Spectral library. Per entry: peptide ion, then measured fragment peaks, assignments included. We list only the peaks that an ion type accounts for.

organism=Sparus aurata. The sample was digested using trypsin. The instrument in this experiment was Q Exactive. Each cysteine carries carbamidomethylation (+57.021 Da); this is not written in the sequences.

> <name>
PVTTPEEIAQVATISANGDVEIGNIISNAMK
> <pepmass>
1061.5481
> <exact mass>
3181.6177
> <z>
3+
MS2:
273.118 [13] "int SAN"
278.153 [29] "y2"
287.099 [17] "int NGD"
356.145 [19] "int PEE"
381.212 [22] "b4-H2O"
398.240 [14] "int IGNI"
399.223 [34] "b4"
550.266 [67] "y5"
663.349 [49] "y6"
668.323 [19] "int PEEIAQ"
754.359 [32] "b7"
776.432 [12] "y7"
849.430 [14] "b8-H2O"
867.444 [51] "b8"
890.473 [20] "y8"
938.483 [37] "b9"
947.496 [100] "y9"
1048.533 [15] "b10-H2O"
1066.537 [60] "b10"
1165.607 [34] "b11"
1189.624 [89] "y11"
1236.645 [22] "b12"
1288.690 [28] "y12"
1319.685 [46] "b13-H2O"
1403.723 [16] "y13"
1460.738 [23] "y14"
1574.785 [47] "y15"
1732.849 [26] "y17"
Probability correct: 0.99

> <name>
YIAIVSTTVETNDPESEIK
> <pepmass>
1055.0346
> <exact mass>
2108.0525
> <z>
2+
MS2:
249.160 [49] "a2"
277.154 [54] "b2"
284.196 [11] "int AIV"
348.192 [85] "b3"
433.279 [23] "a4"
443.175 [11] "int PESE"
461.276 [27] "b4"
560.344 [17] "b5"
702.366 [100] "y6"
931.435 [15] "y8"
1032.483 [25] "y9"
1161.526 [36] "y10"
1260.596 [38] "y11"
1361.636 [16] "y12"
1462.686 [14] "y13"
1549.717 [53] "y14"
1648.800 [18] "y15"
Probability correct: 0.99